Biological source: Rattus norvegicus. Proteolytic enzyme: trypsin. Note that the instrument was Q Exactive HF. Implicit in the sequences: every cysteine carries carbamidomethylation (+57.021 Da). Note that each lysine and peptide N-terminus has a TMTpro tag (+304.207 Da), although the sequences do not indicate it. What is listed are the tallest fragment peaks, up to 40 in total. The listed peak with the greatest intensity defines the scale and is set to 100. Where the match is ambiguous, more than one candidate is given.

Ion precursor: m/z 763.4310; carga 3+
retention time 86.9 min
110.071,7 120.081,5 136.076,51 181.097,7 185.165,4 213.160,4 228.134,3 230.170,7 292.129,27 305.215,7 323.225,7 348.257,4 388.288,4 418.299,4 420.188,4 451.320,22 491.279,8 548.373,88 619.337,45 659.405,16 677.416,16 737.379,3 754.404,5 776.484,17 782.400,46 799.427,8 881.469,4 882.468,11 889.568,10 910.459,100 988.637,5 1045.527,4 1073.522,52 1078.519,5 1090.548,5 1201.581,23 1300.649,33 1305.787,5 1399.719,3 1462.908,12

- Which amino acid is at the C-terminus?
  Lysine, symbol K.

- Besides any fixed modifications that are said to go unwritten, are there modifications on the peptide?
  Modifications to report: none.

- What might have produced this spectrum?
  ADQYQYQVVLVEPK
Match probability: 99%
Could also be: none found

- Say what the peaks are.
  910.46,b5
548.37,y2
1073.52,b6
136.08,immonium Y
782.40,b4
619.34,b3
1300.65,b8
292.13,internal-QY
1201.58,b7
451.32,y1
776.48,y4
659.41,y3-H2O
677.42,y3
882.47,a5
889.57,y5
491.28,b2
305.22,tag ion
988.64,y6
754.40,a4
213.16,internal-VL
185.17,internal-VL-CO
348.26,a1
420.19,internal-QYQ
1045.53,a6
1399.72,b9
228.13,internal-QV

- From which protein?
  2',3'-cyclic-nucleotide 3'-phosphodiesterase (Cnp, P13233), residues 137 to 150.

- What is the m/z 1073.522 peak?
  You are looking at b6 at m/z 1073.522, which corresponds to the first 6 residues (ADQYQY), charge 1+.